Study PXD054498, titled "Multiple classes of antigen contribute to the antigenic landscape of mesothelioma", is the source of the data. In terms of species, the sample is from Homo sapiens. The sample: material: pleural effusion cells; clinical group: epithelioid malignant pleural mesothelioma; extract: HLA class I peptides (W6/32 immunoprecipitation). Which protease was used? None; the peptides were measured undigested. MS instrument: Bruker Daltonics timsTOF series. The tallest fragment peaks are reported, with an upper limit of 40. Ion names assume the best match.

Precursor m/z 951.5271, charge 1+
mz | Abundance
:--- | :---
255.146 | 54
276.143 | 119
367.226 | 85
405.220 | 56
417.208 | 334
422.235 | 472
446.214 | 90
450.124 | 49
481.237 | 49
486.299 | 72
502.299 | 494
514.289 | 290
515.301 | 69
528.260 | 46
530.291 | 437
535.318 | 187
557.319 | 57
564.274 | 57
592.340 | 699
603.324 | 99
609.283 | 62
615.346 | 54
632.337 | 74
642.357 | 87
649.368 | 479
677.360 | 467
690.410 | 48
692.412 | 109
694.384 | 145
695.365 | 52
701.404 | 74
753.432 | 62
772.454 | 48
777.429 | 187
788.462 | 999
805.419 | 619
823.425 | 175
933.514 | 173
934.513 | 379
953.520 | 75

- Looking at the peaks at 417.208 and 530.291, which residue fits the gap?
  Here the gap is 113.083, a match for leucine or isoleucine (L/I) with its residue mass of 113.084.

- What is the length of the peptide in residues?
  The peptide is 8 residues long.

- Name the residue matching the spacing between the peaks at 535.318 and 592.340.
  Delta = 57.022; match: glycine (G) (residue mass 57.021).

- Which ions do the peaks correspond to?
  y3 (422.235), y4 (535.318), y5 (592.340), y7 (788.462), b4 (417.208), b5 (530.291), b6 (677.360), b7 (805.419), a5 (502.299), a6 (649.368), a7 (777.429), parent-H2O (933.514), PVGI internal (367.226), PVGIFQ internal (642.357)

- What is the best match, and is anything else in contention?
  YPVGIFQK, 99%

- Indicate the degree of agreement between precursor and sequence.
  The mass error is -2.9 ppm, as the calculated m/z is 951.5298.